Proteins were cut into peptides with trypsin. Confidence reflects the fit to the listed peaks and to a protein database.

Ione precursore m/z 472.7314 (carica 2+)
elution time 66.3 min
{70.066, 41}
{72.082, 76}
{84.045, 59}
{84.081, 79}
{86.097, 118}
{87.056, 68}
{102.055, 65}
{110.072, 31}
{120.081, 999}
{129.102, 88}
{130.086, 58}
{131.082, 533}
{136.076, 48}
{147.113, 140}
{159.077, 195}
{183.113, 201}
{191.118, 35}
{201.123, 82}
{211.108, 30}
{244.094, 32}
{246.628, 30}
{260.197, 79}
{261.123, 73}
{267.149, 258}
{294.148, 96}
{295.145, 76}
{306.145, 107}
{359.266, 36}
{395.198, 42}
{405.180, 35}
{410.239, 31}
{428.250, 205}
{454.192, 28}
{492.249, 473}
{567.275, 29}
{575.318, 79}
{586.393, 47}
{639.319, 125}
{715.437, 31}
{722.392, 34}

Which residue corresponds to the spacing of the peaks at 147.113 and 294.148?
Between the peaks lies a gap of 147.035, matching methionine (M) with oxidation, for which the residue mass is 147.035.

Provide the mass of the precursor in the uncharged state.
943.448 Da, calculated as (m/z − 1.00728) × 2.

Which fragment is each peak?
147.11,y1 +K
294.15,y2 +M[+15.9949]
395.20,y3 +T
492.25,y4 +P
246.63,y4^2
639.32,y5 +F
159.08,b2 +SA
306.15,b3 +F
129.10,y1-18
130.09,y1-17
428.25,y4-64
575.32,y5-64
722.39,y6-64
131.08,a2
267.15,int. FF-28
295.15,int. FF
70.07,P immonium
84.08,K-17 immonium
120.08,F immonium

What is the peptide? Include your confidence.
SAFFPTM[+15.9949]K
Match confidence: 0.99
Other contenders: n/a

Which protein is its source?
CvpA family protein (F7218_00235, A0A7K1NYQ1, Helicobacter pylori), residues 141 to 148.

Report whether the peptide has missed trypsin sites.
No missed sites.

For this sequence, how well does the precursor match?
That is an error of +1.0 ppm, since the calculated m/z is 472.7309.